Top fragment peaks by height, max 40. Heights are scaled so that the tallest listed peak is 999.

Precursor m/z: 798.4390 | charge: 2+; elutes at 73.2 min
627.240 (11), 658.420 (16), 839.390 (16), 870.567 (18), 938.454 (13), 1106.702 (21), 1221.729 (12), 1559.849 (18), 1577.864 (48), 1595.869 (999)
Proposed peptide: GTESDHVLVLIDGIK - 0.90
Modifications: none
Molecular formula: C70H118N18O24
Calculated mass: 1594.8566 Da
Explained intensity: 94%
Residues whose order the peaks leave open: G1-S4, L10-K15
Fragment assignments:
b6 627.240
y6 658.420
b8 839.390
y8 870.567
b9 938.454
y10 1106.702
y11 1221.729
parent 1595.869

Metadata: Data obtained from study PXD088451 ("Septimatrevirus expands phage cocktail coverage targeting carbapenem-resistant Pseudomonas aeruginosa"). Proteins were digested with trypsin. Instrument of acquisition: timsTOF HT.